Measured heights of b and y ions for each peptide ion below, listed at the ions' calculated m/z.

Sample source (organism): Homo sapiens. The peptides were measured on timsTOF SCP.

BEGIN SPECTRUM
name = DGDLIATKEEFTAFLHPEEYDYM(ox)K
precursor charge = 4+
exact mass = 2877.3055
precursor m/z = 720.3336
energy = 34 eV
288.083 : 65% [b3]
401.167 : 70% [b4]
457.212 : 15% [y3]
514.251 : 78% [b5]
572.238 : 70% [y4]
585.288 : 9% [b6]
614.253 : 7% [y9^2]
769.872 : 7% [b14^2]
779.848 : 80% [y12^2]
814.430 : 73% [b8]
830.372 : 78% [y13^2]
903.906 : 100% [y14^2]
1032.948 : 50% [y16^2]
1090.440 : 31% [y8]
END SPECTRUM

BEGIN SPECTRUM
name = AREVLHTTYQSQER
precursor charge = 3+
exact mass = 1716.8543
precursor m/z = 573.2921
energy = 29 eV
353.703 : 69% [b6^2]
357.188 : 14% [b3]
404.227 : 57% [b7^2]
454.751 : 79% [b8^2]
456.215 : 49% [y7^2]
456.257 : 43% [b4]
519.252 : 39% [y4]
569.341 : 65% [b5]
575.268 : 95% [y9^2]
631.810 : 100% [y10^2]
647.311 : 56% [y5]
706.399 : 47% [b6]
707.857 : 12% [b12^2]
810.374 : 36% [y6]
911.422 : 66% [y7]
1012.469 : 12% [y8]
END SPECTRUM

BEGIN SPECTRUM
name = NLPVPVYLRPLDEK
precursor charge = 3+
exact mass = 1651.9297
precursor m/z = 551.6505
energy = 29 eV
228.134 : 39% [b2]
276.155 : 39% [y2]
424.255 : 32% [b4]
517.287 : 37% [y8^2]
566.822 : 44% [y9^2]
601.319 : 16% [y5]
615.348 : 100% [y10^2]
664.882 : 49% [y11^2]
689.398 : 11% [b12^2]
713.409 : 58% [y12^2]
757.420 : 8% [y6]
1033.568 : 30% [y8]
1229.689 : 30% [y10]
END SPECTRUM

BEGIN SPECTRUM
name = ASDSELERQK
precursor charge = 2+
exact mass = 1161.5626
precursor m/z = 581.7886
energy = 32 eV
361.135 : 53% [b4]
431.272 : 51% [y3]
490.178 : 43% [b5]
560.315 : 83% [y4]
603.262 : 41% [b6]
673.399 : 72% [y5]
802.442 : 70% [y6]
888.406 : 29% [b8]
889.474 : 100% [y7]
1004.501 : 31% [y8]
1016.464 : 13% [b9]
1091.533 : 12% [y9]
END SPECTRUM

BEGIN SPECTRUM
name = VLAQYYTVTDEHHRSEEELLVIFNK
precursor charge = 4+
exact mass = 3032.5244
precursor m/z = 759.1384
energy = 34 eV
213.160 : 62% [b2]
284.197 : 79% [b3]
408.224 : 100% [y3]
412.255 : 63% [b4]
521.308 : 61% [y4]
575.319 : 42% [b5]
620.377 : 21% [y5]
733.461 : 68% [y6]
738.906 : 100% [y12^2]
807.436 : 84% [y13^2]
839.430 : 56% [b7]
846.545 : 60% [y7]
940.487 : 78% [y15^2]
975.587 : 47% [y8]
1029.979 : 91% [b17^2]
1048.524 : 66% [y17^2]
1098.058 : 70% [y18^2]
1148.582 : 84% [y19^2]
1151.043 : 73% [b19^2]
1154.573 : 85% [b10]
1207.585 : 68% [b20^2]
1230.114 : 86% [y20^2]
1311.645 : 77% [y21^2]
1313.661 : 85% [b22^2]
END SPECTRUM

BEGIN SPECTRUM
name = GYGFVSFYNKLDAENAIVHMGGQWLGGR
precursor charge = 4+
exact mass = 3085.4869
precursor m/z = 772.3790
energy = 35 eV
221.092 : 67% [b2]
289.162 : 52% [y3]
402.246 : 46% [y4]
425.182 : 86% [b4]
524.250 : 61% [b5]
582.280 : 47% [b10^2]
588.325 : 46% [y5]
599.301 : 71% [y11^2]
611.282 : 53% [b6]
748.383 : 100% [y14^2]
830.427 : 45% [y8]
905.936 : 81% [y17^2]
962.478 : 52% [y18^2]
END SPECTRUM

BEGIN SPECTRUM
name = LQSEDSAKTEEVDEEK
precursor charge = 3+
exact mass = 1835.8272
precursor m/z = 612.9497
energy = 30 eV
405.198 : 25% [y3]
520.225 : 26% [y4]
545.257 : 84% [b10^2]
553.764 : 100% [y9^2]
619.293 : 53% [y5]
690.312 : 67% [y12^2]
748.336 : 34% [y6]
798.350 : 42% [y14^2]
862.379 : 33% [y15^2]
978.426 : 18% [y8]
END SPECTRUM

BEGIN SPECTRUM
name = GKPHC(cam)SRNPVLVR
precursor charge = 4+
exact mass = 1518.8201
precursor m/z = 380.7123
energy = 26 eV
387.271 : 59% [y3]
469.225 : 100% [b8^2]
470.788 : 18% [y8^2]
486.340 : 83% [y4]
550.803 : 53% [y9^2]
583.393 : 53% [y5]
619.333 : 91% [y10^2]
697.436 : 80% [y6]
853.537 : 6% [y7]
END SPECTRUM

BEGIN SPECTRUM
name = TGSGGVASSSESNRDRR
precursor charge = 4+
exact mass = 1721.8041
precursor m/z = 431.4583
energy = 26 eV
331.220 : 97% [y2]
360.151 : 82% [b5]
446.247 : 91% [y3]
466.736 : 100% [y7^2]
553.768 : 96% [y9^2]
597.284 : 95% [y10^2]
602.348 : 98% [y4]
632.803 : 85% [y11^2]
782.875 : 56% [y15^2]
803.423 : 46% [y6]
END SPECTRUM

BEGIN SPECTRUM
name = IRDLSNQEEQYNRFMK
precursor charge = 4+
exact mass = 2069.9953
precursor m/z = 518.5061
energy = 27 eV
385.219 : 98% [b3]
498.303 : 84% [b4]
558.269 : 89% [y8^2]
585.336 : 100% [b5]
686.819 : 80% [y10^2]
695.366 : 25% [y5]
699.378 : 85% [b6]
745.847 : 9% [b12^2]
858.429 : 61% [y6]
END SPECTRUM

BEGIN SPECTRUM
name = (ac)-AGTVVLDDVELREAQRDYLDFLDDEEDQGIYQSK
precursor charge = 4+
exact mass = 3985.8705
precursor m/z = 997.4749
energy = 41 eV
272.124 : 53% [b3]
362.203 : 70% [y3]
371.193 : 52% [b4]
470.261 : 52% [b5]
525.267 : 100% [y4]
583.345 : 53% [b6]
638.351 : 62% [y5]
695.372 : 54% [y6]
770.344 : 41% [y13^2]
823.431 : 36% [y7]
938.458 : 22% [y8]
1067.500 : 32% [y9]
1093.558 : 32% [b19^2]
1224.606 : 72% [b21^2]
1311.570 : 6% [y11]
1338.661 : 49% [b23^2]
END SPECTRUM